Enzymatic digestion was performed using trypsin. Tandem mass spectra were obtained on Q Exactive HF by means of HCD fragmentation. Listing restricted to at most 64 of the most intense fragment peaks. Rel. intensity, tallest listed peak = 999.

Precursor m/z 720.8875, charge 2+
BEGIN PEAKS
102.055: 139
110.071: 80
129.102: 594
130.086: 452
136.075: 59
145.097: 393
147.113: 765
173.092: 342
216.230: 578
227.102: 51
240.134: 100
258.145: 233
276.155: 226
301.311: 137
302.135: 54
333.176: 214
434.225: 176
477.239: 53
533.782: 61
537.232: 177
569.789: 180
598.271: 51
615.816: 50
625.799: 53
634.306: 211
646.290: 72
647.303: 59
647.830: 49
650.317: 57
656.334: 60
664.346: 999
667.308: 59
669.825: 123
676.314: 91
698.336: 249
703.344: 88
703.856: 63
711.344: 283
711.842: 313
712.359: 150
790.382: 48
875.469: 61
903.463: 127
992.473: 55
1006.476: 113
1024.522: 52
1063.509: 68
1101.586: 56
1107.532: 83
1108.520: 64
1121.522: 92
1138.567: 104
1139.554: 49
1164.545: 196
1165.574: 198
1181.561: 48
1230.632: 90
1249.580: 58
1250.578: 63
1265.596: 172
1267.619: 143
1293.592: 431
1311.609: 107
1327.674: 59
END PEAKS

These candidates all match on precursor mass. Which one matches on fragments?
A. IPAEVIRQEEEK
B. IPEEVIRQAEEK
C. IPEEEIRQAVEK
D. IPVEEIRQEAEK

Which one? C, IPEEEIRQAVEK.

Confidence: 99%
Peak labels: 102.055 is E immonium, 129.102 is y1-H2O, 130.086 is y1-NH3, 147.113 is y1, 258.145 is y2-H2O, 276.155 is y2, 434.225 is b7++, 533.782 is b9++, 598.271 is b5, 615.816 is y10++, 647.830 is b11++, 664.346 is y11++, 711.344 is b6, 1101.586 is y9, 1230.632 is y10, 1327.674 is y11
Probably co-isolated: TAENFRALCTGEK (2+, m/z 720.35): 173.092 is b2, 302.135 is b3, 333.176 is y3, 537.232 is y5, 650.317 is y6, 790.382 is b7, 903.463 is b8, 1006.476 is b9, 1024.522 is y9, 1138.567 is y10, 1164.545 is b11, 1293.592 is b12